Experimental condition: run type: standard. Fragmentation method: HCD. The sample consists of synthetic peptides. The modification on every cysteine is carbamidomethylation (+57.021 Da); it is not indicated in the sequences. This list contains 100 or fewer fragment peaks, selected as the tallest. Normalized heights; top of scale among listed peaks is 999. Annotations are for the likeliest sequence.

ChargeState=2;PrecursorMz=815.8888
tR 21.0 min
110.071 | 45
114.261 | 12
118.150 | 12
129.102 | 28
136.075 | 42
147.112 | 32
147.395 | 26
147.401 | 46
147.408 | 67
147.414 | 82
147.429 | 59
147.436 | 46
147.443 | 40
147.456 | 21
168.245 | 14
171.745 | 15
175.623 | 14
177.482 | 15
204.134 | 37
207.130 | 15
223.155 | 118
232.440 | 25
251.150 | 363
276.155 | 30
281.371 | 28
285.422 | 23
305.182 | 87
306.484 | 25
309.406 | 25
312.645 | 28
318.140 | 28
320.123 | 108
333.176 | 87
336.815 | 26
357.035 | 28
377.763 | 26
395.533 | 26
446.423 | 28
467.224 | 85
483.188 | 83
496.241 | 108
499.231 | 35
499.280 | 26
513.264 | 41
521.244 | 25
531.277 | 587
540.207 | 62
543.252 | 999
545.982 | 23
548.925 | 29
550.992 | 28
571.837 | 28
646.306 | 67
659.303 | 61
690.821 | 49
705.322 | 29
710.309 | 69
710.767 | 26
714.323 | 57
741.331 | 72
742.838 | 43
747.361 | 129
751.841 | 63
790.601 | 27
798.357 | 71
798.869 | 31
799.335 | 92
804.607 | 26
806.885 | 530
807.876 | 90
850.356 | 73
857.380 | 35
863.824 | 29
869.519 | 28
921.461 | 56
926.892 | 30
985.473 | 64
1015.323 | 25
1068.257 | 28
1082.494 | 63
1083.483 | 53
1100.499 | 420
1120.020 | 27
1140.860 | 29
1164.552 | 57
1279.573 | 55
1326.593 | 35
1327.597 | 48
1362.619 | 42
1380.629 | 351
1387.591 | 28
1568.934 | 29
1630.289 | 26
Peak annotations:
y1 +K	147.112
y2 +G	204.134
y3 +T	305.182
y5 +PE	531.277
y6 +D	646.306
y8 +FK	921.461
y10 +NE	1164.552
y11 +D	1279.573
y12 +T	1380.629
y12^2	690.821
y13^2 +L	747.361
b2 +HL	251.150
b4 +TD	467.224
b6 +NE	710.309
b7 +F	857.380
b8 +K	985.473
b9 +D	1100.499
b11 +PE	1326.593
b12^2 +T	714.323
b13^2 +G	742.838
y1-H2O	129.102
y5-H2O	513.264
y12-H2O	1362.619
b9-H2O	1082.494
b9-NH3	1083.483
b12-H2O^2	705.322
a2	223.155
parent-H2O^2	806.885
immonium H	110.071
b11 13C	1327.597
Shortlist:
#1 HLTDNEFKDPETGK (secure, 99%)
PTMs: none
Formula: C70H107N19O26
Calculated monoisotopic mass: 1629.7635 Da
Mass error: -0.3 ppm
Intensity explained: 52%
Bond coverage: 11 of 13
Residues the ladder does not order: N5-E6, P10-E11